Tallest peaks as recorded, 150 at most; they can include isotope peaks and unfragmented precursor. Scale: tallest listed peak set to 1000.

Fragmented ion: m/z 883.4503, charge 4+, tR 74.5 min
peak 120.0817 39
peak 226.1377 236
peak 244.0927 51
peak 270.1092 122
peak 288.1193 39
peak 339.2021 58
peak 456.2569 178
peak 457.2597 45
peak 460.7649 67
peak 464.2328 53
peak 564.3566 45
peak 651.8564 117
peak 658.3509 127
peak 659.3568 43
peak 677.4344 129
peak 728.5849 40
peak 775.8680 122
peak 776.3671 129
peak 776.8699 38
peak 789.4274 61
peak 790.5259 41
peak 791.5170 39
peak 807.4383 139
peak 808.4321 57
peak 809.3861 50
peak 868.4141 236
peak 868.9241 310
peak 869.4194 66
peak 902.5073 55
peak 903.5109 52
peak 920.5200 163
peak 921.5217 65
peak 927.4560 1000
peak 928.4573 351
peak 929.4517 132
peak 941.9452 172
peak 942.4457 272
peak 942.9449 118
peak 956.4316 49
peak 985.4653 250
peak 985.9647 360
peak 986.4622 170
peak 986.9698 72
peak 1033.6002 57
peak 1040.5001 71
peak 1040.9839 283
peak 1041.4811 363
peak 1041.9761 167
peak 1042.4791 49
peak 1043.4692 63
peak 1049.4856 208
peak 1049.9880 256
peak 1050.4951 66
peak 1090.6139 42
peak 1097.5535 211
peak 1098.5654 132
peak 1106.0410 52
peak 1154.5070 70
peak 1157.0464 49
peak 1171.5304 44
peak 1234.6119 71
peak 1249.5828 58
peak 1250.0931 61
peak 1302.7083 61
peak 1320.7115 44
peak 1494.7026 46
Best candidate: ENPKPLQILGETIQSFGQGAGMHGIPGDTTPPSR
Est. probability: 0.90
Modified residues: none
Chemical formula: C153H244N44O50S
Precursor error: +2.8 ppm
Matched intensity: 84%
Backbone bonds with an ion: 16 of 33
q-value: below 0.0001
Protein: Choloylglycine hydrolase family protein (BruAb1_1463, Q57C43)
Protein's organism: Brucella abortus
Neutral mass: 3529.772 Da
Order taken from the database: E1-N2, P3-Q7, E11-T12, G17-Q18, G19-M22, G24-I25, P26-D28, P31-R34
Matched peaks:
- y9+, 927.4560
- y21-NH3++ iso1, 1041.4811
- y20++ iso1, 985.9647
- y9+ iso1, 928.4573
- y21-NH3++, 1040.9839
- y19++ iso1, 942.4457
- y21++ iso1, 1049.9880
- y20++, 985.4653
- y18++, 868.4141
- y11+, 1097.5535
- y21++, 1049.4856
- y4+, 456.2569
- y19++, 941.9452
- y20++ iso2, 986.4622
- y21-NH3++ iso2, 1041.9761
- b8+, 920.5200
- b7+, 807.4383
- y11+ iso1, 1098.5654
- y16++ iso1, 776.3671
- PKPLQI internal, 677.4344
- y6+, 658.3509
- PGD internal, 270.1092
- y16++, 775.8680
- y19++ iso2, 942.9449
- b12-H2O++, 651.8564
- y20++ iso3, 986.9698
- y21-H2O++, 1040.5001
- y12+, 1234.6119
- b8++, 460.7649
- y21++ iso2, 1050.4951
- b8+ iso1, 921.5217
- y25++ iso1, 1250.0931
- b7-H2O+, 789.4274
- b12-H2O+, 1302.7083
- PLQ internal, 339.2021
- y25++, 1249.5828
- b9+, 1033.6002
- b8-H2O+, 902.5073
- y9++, 464.2328
- b8-H2O+ iso1, 903.5109
- y22++, 1106.0410
- b2+, 244.0927
- y21-NH3++ iso3, 1042.4791
- y4+ iso1, 457.2597
- b12+, 1320.7115
- y6+ iso1, 659.3568
- b10+, 1090.6139
- immonium F, 120.0817
- GET internal, 288.1193
- y16++ iso2, 776.8699

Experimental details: Source organism: Brucella abortus. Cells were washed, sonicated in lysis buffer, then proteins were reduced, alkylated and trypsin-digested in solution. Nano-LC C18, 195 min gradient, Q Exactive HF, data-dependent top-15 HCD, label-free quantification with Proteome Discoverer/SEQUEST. Protease for the digest: trypsin.